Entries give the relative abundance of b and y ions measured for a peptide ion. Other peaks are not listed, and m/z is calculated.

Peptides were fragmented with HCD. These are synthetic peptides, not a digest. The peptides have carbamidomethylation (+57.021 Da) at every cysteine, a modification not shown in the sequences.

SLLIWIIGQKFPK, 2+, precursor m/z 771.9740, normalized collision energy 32
147.113:19.5 <y1>|201.123:52.8 <b2>|244.166:17.5 <y2>|314.207:89.4 <b3>|391.234:15.6 <y3>|427.292:13.5 <b4>|558.832:17.0 <y9++>|613.371:20.4 <b5>|615.374:18.7 <y10++>|704.409:20.9 <y6>|
817.493:67.9 <y7>|930.577:55.2 <y8>|1116.656:100.0 <y9>|1299.782:26.7 <b11>

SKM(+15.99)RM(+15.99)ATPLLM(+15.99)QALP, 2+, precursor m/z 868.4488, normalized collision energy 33
116.071:30.4 <y1>|229.155:19.5 <y2>|524.768:23.4 <b9++>|581.310:50.8 <b10++>|654.827:57.4 <b11++>|687.368:22.1 <y12++>|718.857:59.1 <b12++>|754.375:100.0 <b13++>|810.917:28.9 <b14++>|838.391:45.0 <b7>|
1048.528:34.3 <b9>|1161.612:38.7 <b10>

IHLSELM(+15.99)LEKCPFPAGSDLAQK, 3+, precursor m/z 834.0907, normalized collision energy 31
147.113:19.2 <y1>|251.150:76.7 <b2>|346.208:5.5 <y3>|364.234:32.9 <b3>|443.735:23.4 <y9++>|459.293:9.9 <y4>|580.309:9.3 <b5>|661.352:6.7 <y6>|685.844:12.9 <b11++>|693.393:11.2 <b6>|
718.373:13.2 <y7>|734.370:5.7 <b12++>|789.410:9.2 <y8>|807.905:12.1 <b13++>|840.428:13.2 <b7>|886.463:100.0 <y9>|953.512:7.8 <b8>|1033.531:5.4 <y10>|1069.019:19.1 <y19++>|1082.555:10.2 <b9>|
1113.550:6.2 <b20++>|1125.561:24.8 <y20++>|1130.584:37.4 <y11>|1290.615:10.5 <y12>|1370.681:5.4 <b11>|1418.710:6.5 <y13>

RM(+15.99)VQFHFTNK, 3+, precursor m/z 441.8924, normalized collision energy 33
131.081:3.0 <y2++>|147.113:44.0 <y1>|261.156:33.8 <y2>|266.139:6.2 <b4++>|304.144:21.1 <b2>|323.669:23.5 <y5++>|362.203:95.4 <y3>|397.203:4.0 <y6++>|403.212:45.2 <b3>|408.203:66.7 <b6++>|
481.737:18.1 <b7++>|509.272:73.7 <y4>|510.767:3.4 <y8++>|531.271:54.2 <b4>|532.261:24.9 <b8++>|589.282:4.7 <b9++>|646.331:30.4 <y5>|678.339:100.0 <b5>|793.399:10.8 <y6>|815.398:18.5 <b6>

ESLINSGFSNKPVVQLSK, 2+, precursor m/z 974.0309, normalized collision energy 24
147.113:9.0 <y1>|217.082:7.5 <b2>|234.145:48.0 <y2>|330.166:57.8 <b3>|347.229:49.2 <y3>|443.250:26.0 <b4>|475.287:61.6 <y4>|557.293:12.9 <b5>|574.356:35.4 <y5>|644.325:11.8 <b6>|
652.372:3.3 <y12++>|695.888:27.0 <y13++>|701.346:4.9 <b7>|736.891:3.3 <b14++>|752.910:69.6 <y14++>|770.477:100.0 <y7>|800.920:17.9 <b15++>|809.452:60.9 <y15++>|848.415:8.4 <b8>|857.462:17.6 <b16++>|
865.994:38.8 <y16++>|898.572:16.4 <y8>|900.978:14.6 <b17++>|909.510:19.8 <y17++>|935.447:3.1 <b9>|1012.615:18.8 <y9>|1049.490:4.6 <b10>|1099.647:49.7 <y10>|1177.585:25.4 <b11>|1246.715:24.2 <y11>|
1274.638:2.9 <b12>|1303.737:46.7 <y12>|1373.706:11.0 <b13>|1390.769:46.0 <y13>|1472.774:31.1 <b14>|1504.812:70.8 <y14>|1600.833:20.0 <b15>|1617.896:3.9 <y15>|1713.917:16.6 <b16>|1800.949:5.4 <b17>

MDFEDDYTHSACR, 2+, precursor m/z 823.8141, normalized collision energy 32
175.119:23.8 <y1>|247.075:94.8 <b2>|335.150:22.1 <y2>|366.166:5.8 <y6++>|394.143:38.6 <b3>|406.187:28.9 <y3>|447.698:7.8 <y7++>|493.219:100.0 <y4>|505.211:14.9 <y8++>|523.186:9.8 <b4>|
562.725:22.5 <y9++>|627.246:24.2 <y10++>|630.278:95.3 <y5>|638.213:6.8 <b5>|700.780:63.8 <y11++>|731.325:93.3 <y6>|753.240:10.4 <b6>|758.294:28.6 <y12++>|894.389:70.5 <y7>|916.303:3.1 <b7>|
1009.416:52.1 <y8>|1017.351:2.8 <b8>|1124.443:85.2 <y9>|1154.410:4.9 <b9>|1241.442:4.3 <b10>|1253.485:45.9 <y10>|1312.479:2.0 <b11>|1400.554:19.1 <y11>|1515.580:11.1 <y12>

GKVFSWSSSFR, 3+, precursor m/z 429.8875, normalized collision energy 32
175.119:31.1 <y1>|186.124:31.2 <b2>|205.113:1.0 <y3++>|248.629:1.8 <y4++>|285.192:11.7 <b3>|292.145:0.8 <y5++>|322.187:18.7 <y2>|385.185:1.0 <y6++>|409.219:47.3 <y3>|432.261:9.2 <b4>|
496.251:86.3 <y4>|519.293:11.7 <b5>|583.283:100.0 <y5>|705.372:3.0 <b6>|769.363:4.9 <y6>|856.395:10.4 <y7>

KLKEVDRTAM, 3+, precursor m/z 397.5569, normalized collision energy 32
150.058:79.9 <y1>|221.095:7.5 <y2>|242.186:23.7 <b2>|250.166:1.8 <b4++>|357.213:2.1 <b6++>|370.281:2.5 <b3>|435.264:3.4 <b7++>|475.242:19.2 <y8++>|478.244:35.3 <y4>|485.788:5.5 <b8++>|
521.306:10.1 <b9++>|531.784:9.5 <y9++>|593.271:100.0 <y5>|692.340:48.1 <y6>|821.382:68.4 <y7>|949.477:5.4 <y8>

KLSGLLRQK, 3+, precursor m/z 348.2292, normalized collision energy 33
138.089:0.9 <y2++>|147.113:17.6 <y1>|216.140:0.6 <y3++>|242.186:5.2 <b2>|272.682:10.4 <y4++>|275.171:7.5 <y2>|306.708:0.3 <b6++>|329.218:22.5 <b3>|329.224:22.5 <y5++>|357.735:40.6 <y6++>|
384.758:2.1 <b7++>|386.240:12.5 <b4>|401.251:72.5 <y7++>|431.272:56.8 <y3>|448.787:2.8 <b8++>|457.793:15.8 <y8++>|499.324:8.0 <b5>|544.357:100.0 <y4>|612.408:1.9 <b6>|657.441:21.5 <y5>|
714.462:70.4 <y6>|801.494:93.3 <y7>

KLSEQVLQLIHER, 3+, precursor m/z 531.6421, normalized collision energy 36
175.119:37.5 <y1>|221.114:14.1 <y3++>|242.186:7.8 <b2>|277.656:10.6 <y4++>|293.663:5.9 <b5++>|304.162:20.3 <y2>|334.198:2.3 <y5++>|441.220:87.1 <y3>|454.769:2.5 <y7++>|458.261:2.6 <b4>|
554.305:85.1 <y4>|586.320:34.7 <b5>|667.389:100.0 <y5>|676.370:6.4 <y11++>|685.388:63.1 <b6>|795.447:99.1 <y6>|798.472:27.4 <b7>|908.531:65.4 <y7>|926.531:17.0 <b8>|1007.600:19.9 <y8>|
1039.615:6.9 <b9>|1135.658:3.4 <y9>